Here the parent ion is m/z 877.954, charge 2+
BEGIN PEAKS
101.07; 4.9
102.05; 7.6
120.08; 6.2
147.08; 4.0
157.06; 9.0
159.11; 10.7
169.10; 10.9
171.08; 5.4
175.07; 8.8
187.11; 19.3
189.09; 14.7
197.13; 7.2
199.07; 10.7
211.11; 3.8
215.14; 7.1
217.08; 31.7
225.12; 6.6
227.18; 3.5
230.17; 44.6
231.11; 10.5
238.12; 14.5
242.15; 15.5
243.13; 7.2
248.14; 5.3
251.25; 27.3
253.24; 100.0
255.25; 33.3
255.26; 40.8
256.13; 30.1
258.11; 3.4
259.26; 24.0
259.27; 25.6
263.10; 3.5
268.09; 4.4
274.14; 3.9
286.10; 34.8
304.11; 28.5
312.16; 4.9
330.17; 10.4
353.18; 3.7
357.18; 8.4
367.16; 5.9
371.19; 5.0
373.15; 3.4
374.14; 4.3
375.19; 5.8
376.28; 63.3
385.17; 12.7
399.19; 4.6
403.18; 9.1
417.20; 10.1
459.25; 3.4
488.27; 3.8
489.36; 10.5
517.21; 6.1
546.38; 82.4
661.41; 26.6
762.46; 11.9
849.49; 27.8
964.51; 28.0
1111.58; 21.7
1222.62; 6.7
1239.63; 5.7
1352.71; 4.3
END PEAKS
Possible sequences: {"VSSELQFDSTDGIK(tmt)": "99%"}
Modified residues: a TMT 6/10/11-plex tag on K14
Elemental formula: C73[13C]4H124N17[15N]O28
Calculated monoisotopic mass: 1753.8937 Da
Explained intensity: 54%
Backbone bonds with an ion: 12 of 13
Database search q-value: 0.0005
Measured neutral mass: 1753.893 Da
Order taken from the database: V1-S2
Peak labels:
546.38 y3+
376.28 y1+
230.17 intact tag
286.10 internal SSE-H2O
256.13 b3-H2O+
304.11 internal SSE
964.51 y7+
849.49 y6+
661.41 y4+
1111.58 y8+
187.11 b2+
385.17 b4-H2O+
762.46 y5+
169.10 b2-H2O+
159.11 a2+
489.36 y2+
330.17 internal SEL
417.20 internal SSEL
403.18 b4+
102.05 E immonium
1222.62 y9-NH3+
120.08 F immonium
375.19 a4+
1239.63 y9+
371.19 internal ELQ
312.16 internal SEL-H2O
101.07 Q immonium
1352.71 y10+
274.14 b3+
353.18 internal ELQ-H2O

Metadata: Taxon: Mytilus galloprovincialis. Sample conditions: material: oocytes; multiplexed conditions: seawater control, DMSO 1.5 M, ethylene glycol 1.5 M, each cryoprotectant with flash freezing or monitored slow freezing; fraction: 3. The digest was prepared with trypsin. Tandem mass spectra were obtained on LTQ Orbitrap Elite.